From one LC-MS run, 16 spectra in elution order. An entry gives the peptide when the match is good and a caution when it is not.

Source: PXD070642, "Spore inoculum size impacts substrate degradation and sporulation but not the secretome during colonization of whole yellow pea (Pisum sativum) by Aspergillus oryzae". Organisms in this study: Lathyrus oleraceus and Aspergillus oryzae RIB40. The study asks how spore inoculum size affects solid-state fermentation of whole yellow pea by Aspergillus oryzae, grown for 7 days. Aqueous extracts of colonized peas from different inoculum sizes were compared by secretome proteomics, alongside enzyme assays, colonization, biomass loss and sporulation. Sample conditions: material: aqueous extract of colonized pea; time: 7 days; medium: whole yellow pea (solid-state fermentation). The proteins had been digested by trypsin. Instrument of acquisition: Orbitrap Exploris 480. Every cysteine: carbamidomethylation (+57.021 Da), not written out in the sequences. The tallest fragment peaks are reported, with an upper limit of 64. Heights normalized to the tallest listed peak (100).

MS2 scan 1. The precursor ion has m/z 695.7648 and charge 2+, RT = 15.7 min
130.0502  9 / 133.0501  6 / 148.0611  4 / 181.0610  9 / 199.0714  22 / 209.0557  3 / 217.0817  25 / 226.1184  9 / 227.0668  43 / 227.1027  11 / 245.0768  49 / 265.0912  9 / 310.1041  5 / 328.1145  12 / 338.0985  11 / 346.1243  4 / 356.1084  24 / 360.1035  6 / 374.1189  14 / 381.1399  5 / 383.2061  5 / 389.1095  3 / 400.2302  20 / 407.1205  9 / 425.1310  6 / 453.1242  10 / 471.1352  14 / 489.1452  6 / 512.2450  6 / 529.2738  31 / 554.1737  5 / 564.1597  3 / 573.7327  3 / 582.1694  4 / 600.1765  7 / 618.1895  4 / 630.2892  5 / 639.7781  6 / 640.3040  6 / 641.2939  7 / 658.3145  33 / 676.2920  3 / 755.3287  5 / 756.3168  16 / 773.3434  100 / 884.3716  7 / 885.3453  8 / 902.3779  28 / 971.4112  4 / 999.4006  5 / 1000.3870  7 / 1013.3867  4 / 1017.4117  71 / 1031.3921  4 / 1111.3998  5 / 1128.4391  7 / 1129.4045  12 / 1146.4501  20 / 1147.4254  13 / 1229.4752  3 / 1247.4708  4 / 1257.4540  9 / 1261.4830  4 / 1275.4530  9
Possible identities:
- EDDTCFAASCSK (very likely, 85%)
- anything else (long shot, 15%)
Chemical formula: C54H83N15O24S2
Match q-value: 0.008
From protein: Uncharacterized protein (KIW84_034904, A0A9D5B001)
Organism: Pisum sativum
Neutral mass: 1389.515 Da
Identified fragments: a2+ (217.0817) | b2-H2O+ (227.0668) | b2+ (245.0768) | b3+ (360.1035) | y10++ (573.7327) | y10-H2O+ (1128.4391) | y10+ (1146.4501) | y11+ (1261.4830)

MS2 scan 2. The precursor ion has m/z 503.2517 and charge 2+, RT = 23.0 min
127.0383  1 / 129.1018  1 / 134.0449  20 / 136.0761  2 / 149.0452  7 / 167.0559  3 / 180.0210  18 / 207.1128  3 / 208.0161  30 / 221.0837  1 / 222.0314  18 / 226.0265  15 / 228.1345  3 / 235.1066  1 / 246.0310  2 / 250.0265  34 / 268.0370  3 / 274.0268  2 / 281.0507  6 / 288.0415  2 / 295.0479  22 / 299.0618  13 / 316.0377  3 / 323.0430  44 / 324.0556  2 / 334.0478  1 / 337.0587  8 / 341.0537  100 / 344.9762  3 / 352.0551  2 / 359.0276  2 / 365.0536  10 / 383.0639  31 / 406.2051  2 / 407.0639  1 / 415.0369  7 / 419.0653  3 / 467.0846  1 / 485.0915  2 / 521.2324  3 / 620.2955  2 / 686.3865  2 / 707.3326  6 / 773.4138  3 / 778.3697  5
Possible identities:
- GGIASVDSSGR (very likely, 90%)
Chemical formula: C39H68N14O17
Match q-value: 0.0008
From protein: DNA, SC103 (AO090103000376, Q2TY64)
Organism: Aspergillus oryzae
Neutral mass: 1004.489 Da
Identified fragments: b3+ (228.1345) | y4+ (406.2051) | y5+ (521.2324) | y6+ (620.2955) | y7+ (707.3326) | y8+ (778.3697)

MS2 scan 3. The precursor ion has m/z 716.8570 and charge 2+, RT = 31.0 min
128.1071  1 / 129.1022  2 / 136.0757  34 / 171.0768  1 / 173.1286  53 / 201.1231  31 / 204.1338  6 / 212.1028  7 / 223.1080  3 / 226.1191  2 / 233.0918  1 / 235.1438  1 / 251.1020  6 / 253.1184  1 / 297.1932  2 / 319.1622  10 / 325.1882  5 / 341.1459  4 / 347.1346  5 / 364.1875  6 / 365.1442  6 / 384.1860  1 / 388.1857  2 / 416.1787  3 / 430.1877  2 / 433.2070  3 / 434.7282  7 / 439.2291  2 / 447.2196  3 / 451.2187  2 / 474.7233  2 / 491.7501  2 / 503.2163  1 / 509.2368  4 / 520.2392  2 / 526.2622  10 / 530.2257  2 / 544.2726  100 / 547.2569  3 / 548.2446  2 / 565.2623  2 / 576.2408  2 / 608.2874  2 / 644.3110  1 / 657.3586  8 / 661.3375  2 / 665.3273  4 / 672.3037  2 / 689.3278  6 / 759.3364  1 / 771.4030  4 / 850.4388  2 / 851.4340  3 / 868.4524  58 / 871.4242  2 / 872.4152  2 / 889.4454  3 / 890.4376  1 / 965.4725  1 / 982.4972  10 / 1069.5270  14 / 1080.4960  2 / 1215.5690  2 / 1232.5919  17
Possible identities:
- TVYSNPNIPQDGK (near certain, 99%)
Chemical formula: C62H97N17O22
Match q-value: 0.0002
From protein: DNA, SC005 (AO090005000386, Q2USK9)
Organism: Aspergillus oryzae
Neutral mass: 1431.699 Da
Identified fragments: y1-H2O+ (129.1022) | immonium Y (136.0757) | a2+ (173.1286) | b2+ (201.1231) | y2+ (204.1338) | internal NP (212.1028) | internal YS-CO (223.1080) | internal PQ (226.1191) | internal YS-H2O (233.0918) | internal YS (251.1020) | y3+ (319.1622) | internal PNI (325.1882) | internal PQD (341.1459) | internal YSN-H2O (347.1346) | b3+ (364.1875) | internal YSN (365.1442) | y4-NH3+ (430.1877) | b4-H2O+ (433.2070) | y8++ (434.7282) | internal NPNI (439.2291) | y4+ (447.2196) | b4+ (451.2187) | y9++ (491.7501) | y5-H2O+ (526.2622) | y5+ (544.2726) | b5-H2O+ (547.2569) | b5+ (565.2623) | y11-NH3++ (608.2874) | b6-H2O+ (644.3110) | y6+ (657.3586) | internal PNIPQD (665.3273) | b7-NH3+ (759.3364) | y7+ (771.4030) | y8-H2O+ (850.4388) | y8-NH3+ (851.4340) | y8+ (868.4524) | b8-H2O+ (871.4242) | b8-NH3+ (872.4152) | b8+ (889.4454) | y9-NH3+ (965.4725) | y9+ (982.4972) | y10+ (1069.5270) | y11-NH3+ (1215.5690) | y11+ (1232.5919)

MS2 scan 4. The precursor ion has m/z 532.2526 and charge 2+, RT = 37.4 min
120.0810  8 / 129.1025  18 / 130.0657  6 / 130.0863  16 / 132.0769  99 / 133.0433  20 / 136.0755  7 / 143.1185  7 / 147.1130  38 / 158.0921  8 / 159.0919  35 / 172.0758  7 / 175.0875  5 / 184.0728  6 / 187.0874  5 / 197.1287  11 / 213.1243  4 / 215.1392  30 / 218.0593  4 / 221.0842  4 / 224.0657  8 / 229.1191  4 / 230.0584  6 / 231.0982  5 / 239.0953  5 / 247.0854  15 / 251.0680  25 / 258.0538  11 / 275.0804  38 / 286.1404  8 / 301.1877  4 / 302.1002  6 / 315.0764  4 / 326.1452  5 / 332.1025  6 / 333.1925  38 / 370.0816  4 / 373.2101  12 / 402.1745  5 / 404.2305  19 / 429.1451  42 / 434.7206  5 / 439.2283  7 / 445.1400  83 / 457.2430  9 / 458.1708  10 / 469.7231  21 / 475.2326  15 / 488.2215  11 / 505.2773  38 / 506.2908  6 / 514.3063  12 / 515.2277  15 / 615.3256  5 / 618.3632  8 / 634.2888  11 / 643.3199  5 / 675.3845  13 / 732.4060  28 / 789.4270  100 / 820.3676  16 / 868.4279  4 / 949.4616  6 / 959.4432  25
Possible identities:
- NCGGGITAWK (near certain, 99%)
Chemical formula: C45H70N14O14S
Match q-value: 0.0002
From protein: pectinesterase (AO090020000404, Q2U4C1)
Organism: Aspergillus oryzae
Neutral mass: 1062.491 Da
Identified fragments: y1-H2O+ (129.1025) | y1-NH3+ (130.0863) | immonium C(cam) (133.0433) | y1+ (147.1130) | immonium W (159.0919) | internal IT-H2O (197.1287) | internal IT (215.1392) | internal CG (218.0593) | a2+ (247.0854) | b2-NH3+ (258.0538) | b2+ (275.0804) | b3-NH3+ (315.0764) | b3+ (332.1025) | y2+ (333.1925) | y3+ (404.2305) | y9++ (475.2326) | y4+ (505.2773) | y5+ (618.3632) | y6+ (675.3845) | y7+ (732.4060) | y8+ (789.4270) | y9+ (949.4616)

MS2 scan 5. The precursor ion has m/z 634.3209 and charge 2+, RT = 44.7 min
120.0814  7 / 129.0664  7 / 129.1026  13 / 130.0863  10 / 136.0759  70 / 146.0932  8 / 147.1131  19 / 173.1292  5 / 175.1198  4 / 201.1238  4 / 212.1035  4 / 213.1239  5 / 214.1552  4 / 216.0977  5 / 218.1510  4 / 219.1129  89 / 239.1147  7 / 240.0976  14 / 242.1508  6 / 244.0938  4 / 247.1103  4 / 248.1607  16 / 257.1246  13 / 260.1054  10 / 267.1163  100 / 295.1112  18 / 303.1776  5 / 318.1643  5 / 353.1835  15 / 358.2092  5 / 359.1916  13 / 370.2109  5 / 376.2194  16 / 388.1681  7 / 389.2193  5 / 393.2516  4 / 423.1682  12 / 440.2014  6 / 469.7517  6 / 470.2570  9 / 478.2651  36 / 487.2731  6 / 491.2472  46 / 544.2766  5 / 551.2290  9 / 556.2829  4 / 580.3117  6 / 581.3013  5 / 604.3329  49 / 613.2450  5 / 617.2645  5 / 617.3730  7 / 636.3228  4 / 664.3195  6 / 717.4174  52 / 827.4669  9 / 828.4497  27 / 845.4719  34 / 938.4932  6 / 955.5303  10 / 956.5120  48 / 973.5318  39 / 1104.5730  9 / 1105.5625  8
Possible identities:
- YMQQLLDQTK (near certain, 99%)
Chemical formula: C55H90N14O18S
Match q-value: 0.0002
From protein: 2,3-bisphosphoglycerate-independent phosphoglycerate mutase (AO090005001300, Q2UQD0)
Organism: Aspergillus oryzae
Neutral mass: 1266.627 Da
Identified fragments: y1-H2O+ (129.1026) | y1-NH3+ (130.0863) | immonium Y (136.0759) | y1+ (147.1131) | internal QL-CO (214.1552) | internal DQ-CO (216.0977) | internal QL (242.1508) | internal DQ (244.0938) | y2+ (248.1607) | internal QQ (257.1246) | internal MQ (260.1054) | a2+ (267.1163) | b2+ (295.1112) | y3-H2O+ (358.2092) | y3-NH3+ (359.1916) | internal QQL (370.2109) | y3+ (376.2194) | internal MQQ (388.1681) | b3+ (423.1682) | y8-H2O++ (478.2651) | y8++ (487.2731) | y4+ (491.2472) | y9-NH3++ (544.2766) | b4+ (551.2290) | y5+ (604.3329) | a5+ (636.3228) | b5+ (664.3195) | y6+ (717.4174) | y7-H2O+ (827.4669) | y7-NH3+ (828.4497) | y7+ (845.4719) | y8-H2O+ (955.5303) | y8-NH3+ (956.5120) | y8+ (973.5318) | y9+ (1104.5730)

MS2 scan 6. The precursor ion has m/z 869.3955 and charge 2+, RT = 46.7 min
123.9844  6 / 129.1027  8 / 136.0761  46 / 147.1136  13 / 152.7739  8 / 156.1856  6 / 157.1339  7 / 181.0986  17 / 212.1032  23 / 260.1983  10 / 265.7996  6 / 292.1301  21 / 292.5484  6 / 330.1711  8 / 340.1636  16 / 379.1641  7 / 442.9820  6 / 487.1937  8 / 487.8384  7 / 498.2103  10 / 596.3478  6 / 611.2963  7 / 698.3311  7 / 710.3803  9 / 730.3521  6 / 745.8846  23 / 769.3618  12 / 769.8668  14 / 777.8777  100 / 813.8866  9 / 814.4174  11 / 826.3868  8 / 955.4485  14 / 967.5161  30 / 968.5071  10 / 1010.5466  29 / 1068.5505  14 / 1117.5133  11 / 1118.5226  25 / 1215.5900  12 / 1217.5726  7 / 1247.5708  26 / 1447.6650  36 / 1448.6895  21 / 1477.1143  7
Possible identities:
- YQSLEYQQSLCYR (near certain, 99%)
Chemical formula: C76H112N20O25S
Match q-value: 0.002
From protein: DNA, SC003 (AO090003000876, Q2UKB6)
Organism: Aspergillus oryzae
Neutral mass: 1736.776 Da
Identified fragments: immonium Y (136.0761) | b2+ (292.1301) | b3+ (379.1641) | y3+ (498.2103) | y4+ (611.2963) | y5+ (698.3311) | y6+ (826.3868) | y8+ (1117.5133)

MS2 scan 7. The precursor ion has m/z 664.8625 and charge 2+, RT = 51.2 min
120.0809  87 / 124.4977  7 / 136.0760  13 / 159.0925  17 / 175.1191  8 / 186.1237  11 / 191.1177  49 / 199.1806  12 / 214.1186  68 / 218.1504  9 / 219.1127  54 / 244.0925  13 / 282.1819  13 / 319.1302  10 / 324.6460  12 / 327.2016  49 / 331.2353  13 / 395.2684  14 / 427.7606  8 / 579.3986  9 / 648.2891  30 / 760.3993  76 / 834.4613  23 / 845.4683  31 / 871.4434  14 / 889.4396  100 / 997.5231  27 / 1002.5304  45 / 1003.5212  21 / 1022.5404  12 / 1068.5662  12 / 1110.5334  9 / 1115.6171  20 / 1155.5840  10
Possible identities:
- VNLLEGGEQTLR (very likely, 90%)
Chemical formula: C56H97N17O20
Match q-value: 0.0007
From protein: Dihydrolipoyl dehydrogenase (AO090011000486, Q2U0D3)
Organism: Aspergillus oryzae
Neutral mass: 1327.710 Da
Identified fragments: y1+ (175.1191) | a2+ (186.1237) | b2+ (214.1186) | internal EGG (244.0925) | b3+ (327.2016) | y7+ (760.3993) | y8-H2O+ (871.4434) | y8+ (889.4396) | y9+ (1002.5304) | y10+ (1115.6171)

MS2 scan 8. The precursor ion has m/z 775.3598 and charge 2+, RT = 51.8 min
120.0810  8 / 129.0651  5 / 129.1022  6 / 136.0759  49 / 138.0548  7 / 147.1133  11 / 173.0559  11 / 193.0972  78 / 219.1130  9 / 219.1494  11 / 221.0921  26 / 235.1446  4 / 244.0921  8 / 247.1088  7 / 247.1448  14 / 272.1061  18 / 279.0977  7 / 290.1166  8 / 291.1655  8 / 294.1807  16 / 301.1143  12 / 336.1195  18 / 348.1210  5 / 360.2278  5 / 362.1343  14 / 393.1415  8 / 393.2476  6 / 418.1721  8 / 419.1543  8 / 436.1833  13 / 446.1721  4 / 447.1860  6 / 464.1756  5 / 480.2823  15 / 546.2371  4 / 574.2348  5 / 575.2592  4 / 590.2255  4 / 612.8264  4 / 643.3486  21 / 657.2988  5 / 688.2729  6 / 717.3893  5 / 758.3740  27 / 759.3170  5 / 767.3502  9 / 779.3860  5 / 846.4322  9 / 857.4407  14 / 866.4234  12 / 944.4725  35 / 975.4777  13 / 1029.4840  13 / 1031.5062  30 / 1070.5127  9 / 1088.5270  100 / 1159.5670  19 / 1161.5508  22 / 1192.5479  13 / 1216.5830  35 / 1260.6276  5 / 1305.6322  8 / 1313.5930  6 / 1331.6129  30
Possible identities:
- ASMVWEEAQQVSGK (very likely, 90%)
Chemical formula: C66H104N18O23S
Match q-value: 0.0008
From protein: Catalase B (catB, Q877A8)
Organism: Aspergillus oryzae
Neutral mass: 1548.705 Da
Identified fragments: y1-H2O+ (129.1022) | y1+ (147.1133) | b3-H2O+ (272.1061) | b3+ (290.1166) | y3+ (291.1655) | b5+ (575.2592) | y7+ (717.3893) | y8+ (846.4322) | y9+ (975.4777) | y10+ (1161.5508) | y11+ (1260.6276)

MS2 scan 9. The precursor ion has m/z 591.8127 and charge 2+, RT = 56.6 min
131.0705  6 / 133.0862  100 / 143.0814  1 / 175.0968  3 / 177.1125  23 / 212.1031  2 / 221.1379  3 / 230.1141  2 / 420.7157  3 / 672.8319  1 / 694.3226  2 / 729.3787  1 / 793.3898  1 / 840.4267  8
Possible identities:
- AASLPASFSGFK (very likely, 90%)
Chemical formula: C55H83N13O16
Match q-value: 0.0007
From protein: Dipeptidyl-peptidase 5 (AO090011000795-A, Q9Y8E3)
Organism: Aspergillus oryzae
Neutral mass: 1181.611 Da
Identified fragments: b2+ (143.0814) | b3-H2O+ (212.1031) | b3+ (230.1141) | y8++ (420.7157) | y8+ (840.4267)

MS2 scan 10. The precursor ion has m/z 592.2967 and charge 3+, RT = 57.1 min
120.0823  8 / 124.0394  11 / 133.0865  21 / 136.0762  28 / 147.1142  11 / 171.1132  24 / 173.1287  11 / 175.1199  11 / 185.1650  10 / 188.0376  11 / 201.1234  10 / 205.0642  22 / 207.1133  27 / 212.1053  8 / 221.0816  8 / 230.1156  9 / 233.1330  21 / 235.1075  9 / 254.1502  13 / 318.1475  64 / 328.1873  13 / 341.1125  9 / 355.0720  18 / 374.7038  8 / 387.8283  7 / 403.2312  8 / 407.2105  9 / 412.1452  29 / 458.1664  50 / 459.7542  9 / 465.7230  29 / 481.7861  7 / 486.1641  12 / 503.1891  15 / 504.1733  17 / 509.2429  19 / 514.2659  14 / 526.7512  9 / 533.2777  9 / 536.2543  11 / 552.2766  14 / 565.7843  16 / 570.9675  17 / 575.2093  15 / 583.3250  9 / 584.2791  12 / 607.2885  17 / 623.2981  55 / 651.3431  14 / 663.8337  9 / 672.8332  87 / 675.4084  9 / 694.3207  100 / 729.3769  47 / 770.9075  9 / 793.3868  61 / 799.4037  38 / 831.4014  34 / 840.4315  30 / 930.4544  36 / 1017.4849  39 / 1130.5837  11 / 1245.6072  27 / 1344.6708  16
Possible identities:
- LGM[Oxidation]IVDLSHVSAETMR (near certain, 99%)
Chemical formula: C74H127N21O25S2
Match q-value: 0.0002
From protein: Dipeptidase (AO090023000428, Q2UHJ0)
Organism: Aspergillus oryzae
Neutral mass: 1773.868 Da
Identified fragments: b2+ (171.1132) | internal LS-CO (173.1287) | y1+ (175.1199) | internal LS (201.1234) | internal GM[Oxidation] (205.0642) | b3-CH4SO+ (254.1502) | b3+ (318.1475) | internal IVD (328.1873) | y3+ (407.2105) | y8++ (465.7230) | y9++ (509.2429) | y4+ (536.2543) | y10++ (565.7843) | parent-CH4SO+++ (570.9675) | y5+ (607.2885) | y11++ (623.2981) | y12-H2O++ (663.8337) | y12++ (672.8332) | y6+ (694.3207) | y13++ (729.3769) | y7+ (793.3868) | y15-CH4SO++ (799.4037) | y15++ (831.4014) | y8+ (930.4544) | y9+ (1017.4849) | y10+ (1130.5837) | y11+ (1245.6072) | y12+ (1344.6708)

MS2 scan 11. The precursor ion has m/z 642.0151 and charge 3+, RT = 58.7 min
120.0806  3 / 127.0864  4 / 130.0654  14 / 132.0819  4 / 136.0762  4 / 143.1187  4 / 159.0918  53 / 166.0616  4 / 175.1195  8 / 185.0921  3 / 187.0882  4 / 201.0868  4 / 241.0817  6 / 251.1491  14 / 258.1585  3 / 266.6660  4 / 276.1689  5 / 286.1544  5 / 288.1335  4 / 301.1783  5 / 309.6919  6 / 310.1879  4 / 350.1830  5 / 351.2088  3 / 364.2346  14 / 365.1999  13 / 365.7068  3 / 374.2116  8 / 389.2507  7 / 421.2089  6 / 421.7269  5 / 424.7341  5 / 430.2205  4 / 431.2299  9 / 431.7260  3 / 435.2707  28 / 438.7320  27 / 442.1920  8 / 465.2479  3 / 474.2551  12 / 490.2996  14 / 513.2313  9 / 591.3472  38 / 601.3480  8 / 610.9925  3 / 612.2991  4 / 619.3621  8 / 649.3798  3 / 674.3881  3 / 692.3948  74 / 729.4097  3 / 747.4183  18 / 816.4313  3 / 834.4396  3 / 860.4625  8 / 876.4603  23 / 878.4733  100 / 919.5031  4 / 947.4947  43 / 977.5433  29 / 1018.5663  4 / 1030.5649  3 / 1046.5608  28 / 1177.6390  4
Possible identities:
- IHLAPSQEAVWTTTLTR (near certain, 99%)
Chemical formula: C86H138N24O26
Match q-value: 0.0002
From protein: Probable beta-glucosidase A (bglA, Q2UUD6)
Organism: Aspergillus oryzae
Neutral mass: 1923.023 Da
Identified fragments: immonium W (159.0918) | y1+ (175.1195) | internal PS (185.0921) | internal EA (201.0868) | b2+ (251.1491) | y2-H2O+ (258.1585) | b5++ (266.6660) | y2+ (276.1689) | internal VW (286.1544) | internal WT (288.1335) | b6-H2O++ (301.1783) | b3+ (364.2346) | b7++ (374.2116) | y3+ (389.2507) | b8-NH3++ (430.2205) | y7-NH3++ (431.2299) | b4+ (435.2707) | b8++ (438.7320) | internal PSQE (442.1920) | b9-H2O++ (465.2479) | b9++ (474.2551) | y4+ (490.2996) | internal PSQEA (513.2313) | y5+ (591.3472) | b6-H2O+ (601.3480) | internal PSQEAV (612.2991) | b6+ (619.3621) | y6-H2O+ (674.3881) | y6+ (692.3948) | b7-H2O+ (729.4097) | b7+ (747.4183) | b15-NH3++ (816.4313) | y7-H2O+ (860.4625) | b8+ (876.4603) | y7+ (878.4733) | a9+ (919.5031) | b9+ (947.4947) | y8+ (977.5433) | a10+ (1018.5663) | y9-H2O+ (1030.5649) | b10+ (1046.5608)

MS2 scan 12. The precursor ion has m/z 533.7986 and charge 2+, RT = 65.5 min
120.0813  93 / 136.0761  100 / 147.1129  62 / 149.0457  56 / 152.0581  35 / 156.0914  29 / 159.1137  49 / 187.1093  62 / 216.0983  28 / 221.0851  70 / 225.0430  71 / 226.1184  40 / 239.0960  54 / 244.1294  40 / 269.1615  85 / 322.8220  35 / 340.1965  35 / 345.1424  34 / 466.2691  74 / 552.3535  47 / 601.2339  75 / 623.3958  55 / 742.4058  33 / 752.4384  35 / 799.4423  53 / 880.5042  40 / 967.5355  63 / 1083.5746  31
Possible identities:
- VSGAEAVLAHL (near certain, 99%)
Chemical formula: C47H79N13O15
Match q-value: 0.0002
From protein: Thioredoxin peroxidase (AO090012000676, Q2UCA3)
Organism: Aspergillus oryzae
Neutral mass: 1065.583 Da
Identified fragments: a2+ (159.1137) | b2+ (187.1093) | internal SGA (216.0983) | b3-H2O+ (226.1184) | b3+ (244.1294) | y2+ (269.1615) | y3+ (340.1965) | internal SGAE (345.1424) | y5+ (552.3535) | y6+ (623.3958) | y7+ (752.4384) | y9+ (880.5042) | y10+ (967.5355)

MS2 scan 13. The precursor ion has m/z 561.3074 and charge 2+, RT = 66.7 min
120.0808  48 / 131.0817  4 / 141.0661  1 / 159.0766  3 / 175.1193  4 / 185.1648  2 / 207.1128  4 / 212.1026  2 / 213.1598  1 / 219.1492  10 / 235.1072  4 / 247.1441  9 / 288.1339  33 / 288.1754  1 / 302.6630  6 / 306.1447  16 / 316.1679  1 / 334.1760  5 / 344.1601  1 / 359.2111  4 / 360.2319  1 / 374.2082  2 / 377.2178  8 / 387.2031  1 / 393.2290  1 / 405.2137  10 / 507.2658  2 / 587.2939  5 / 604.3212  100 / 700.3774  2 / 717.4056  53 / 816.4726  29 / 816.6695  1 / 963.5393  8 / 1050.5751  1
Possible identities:
- GFTVIANMLR (toss-up, 50%)
- GTFVIANMLR (toss-up, 40%)
Neutral mass: 1120.600 Da
Identified fragments (top candidate): immonium F (120.0808) | y1+ (175.1193) | internal VI-CO (185.1648) | internal VI (213.1598) | b3-H2O+ (288.1339) | y5++ (302.6630) | b3+ (306.1447) | y6++ (359.2111) | a4+ (377.2178) | b4-H2O+ (387.2031) | b4+ (405.2137) | y5-NH3+ (587.2939) | y5+ (604.3212) | y6-NH3+ (700.3774) | y6+ (717.4056) | y7+ (816.4726)

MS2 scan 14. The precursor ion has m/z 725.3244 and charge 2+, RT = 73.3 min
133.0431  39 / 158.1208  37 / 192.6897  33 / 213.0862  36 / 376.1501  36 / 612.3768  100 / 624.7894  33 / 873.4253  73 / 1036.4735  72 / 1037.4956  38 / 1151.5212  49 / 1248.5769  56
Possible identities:
- SNPDYFYTWTR (very likely, 90%)
Chemical formula: C68H88N16O20
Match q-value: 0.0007
From protein: glucan 1,4-alpha-glucosidase (AO090003000321, Q2ULP9)
Organism: Aspergillus oryzae
Neutral mass: 1448.634 Da
Identified fragments: internal PD (213.0862) | internal PDY (376.1501) | y9++ (624.7894) | y6+ (873.4253) | y7+ (1036.4735) | y8+ (1151.5212) | y9+ (1248.5769)

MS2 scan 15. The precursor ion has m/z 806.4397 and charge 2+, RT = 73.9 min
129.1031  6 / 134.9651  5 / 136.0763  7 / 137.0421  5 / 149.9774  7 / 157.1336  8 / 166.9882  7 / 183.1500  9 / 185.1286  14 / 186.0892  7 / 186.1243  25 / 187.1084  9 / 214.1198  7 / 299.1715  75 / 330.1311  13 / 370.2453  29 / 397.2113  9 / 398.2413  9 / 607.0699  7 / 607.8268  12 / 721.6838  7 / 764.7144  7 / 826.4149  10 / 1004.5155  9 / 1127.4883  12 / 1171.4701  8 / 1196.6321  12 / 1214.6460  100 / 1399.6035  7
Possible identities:
- LANVPIADTWAALEK (very likely, 90%)
Chemical formula: C74H118N18O22
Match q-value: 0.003
From protein: D-xylose reductase [NAD(P)H] (AO090023000749, Q2UGR1)
Organism: Aspergillus oryzae
Neutral mass: 1610.865 Da
Identified fragments: y1-H2O+ (129.1031) | a2+ (157.1336) | b2+ (185.1286) | internal AN (186.0892) | internal NV-CO (186.1243) | internal NV (214.1198) | b3+ (299.1715) | a4+ (370.2453) | internal PIAD (397.2113) | b4+ (398.2413) | y11++ (607.8268) | y9+ (1004.5155) | y11-H2O+ (1196.6321) | y11+ (1214.6460)

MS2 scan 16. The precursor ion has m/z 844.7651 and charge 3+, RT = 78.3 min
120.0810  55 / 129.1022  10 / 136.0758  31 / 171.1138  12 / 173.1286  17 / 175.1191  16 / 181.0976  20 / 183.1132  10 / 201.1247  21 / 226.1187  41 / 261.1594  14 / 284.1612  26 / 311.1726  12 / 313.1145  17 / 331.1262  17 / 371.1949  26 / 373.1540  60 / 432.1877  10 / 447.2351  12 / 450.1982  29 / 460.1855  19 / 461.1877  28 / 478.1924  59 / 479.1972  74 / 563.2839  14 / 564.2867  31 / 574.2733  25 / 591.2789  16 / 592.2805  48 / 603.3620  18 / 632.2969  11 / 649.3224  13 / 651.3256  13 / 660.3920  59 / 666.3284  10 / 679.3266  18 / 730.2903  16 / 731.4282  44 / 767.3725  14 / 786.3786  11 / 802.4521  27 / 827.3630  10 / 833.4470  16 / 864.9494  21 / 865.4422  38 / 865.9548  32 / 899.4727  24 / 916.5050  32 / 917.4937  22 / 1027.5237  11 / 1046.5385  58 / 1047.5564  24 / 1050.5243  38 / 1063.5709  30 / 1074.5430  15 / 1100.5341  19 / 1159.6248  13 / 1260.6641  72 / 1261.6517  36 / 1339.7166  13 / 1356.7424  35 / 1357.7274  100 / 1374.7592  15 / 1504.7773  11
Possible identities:
- LSTSLNDAPQMPTLFNAAGPFAIR (very likely, 90%)
Chemical formula: C113H178N30O34S
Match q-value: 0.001
From protein: DNA, SC012 (AO090012000708, Q2UC76)
Organism: Aspergillus oryzae
Neutral mass: 2531.273 Da
Identified fragments: immonium F (120.0810) | a2+ (173.1286) | y1+ (175.1191) | b2-H2O+ (183.1132) | b2+ (201.1247) | internal PQ (226.1187) | internal LF (261.1594) | b3-H2O+ (284.1612) | b4-H2O+ (371.1949) | y5+ (603.3620) | y6+ (660.3920) | y7+ (731.4282) | y8+ (802.4521) | y16++ (865.9548) | y9-NH3+ (899.4727) | y9+ (916.5050) | b10+ (1027.5237) | y10-NH3+ (1046.5385) | y10+ (1063.5709) | y11-NH3+ (1159.6248) | y12-NH3+ (1260.6641) | y13-H2O+ (1356.7424) | y13-NH3+ (1357.7274) | y13+ (1374.7592)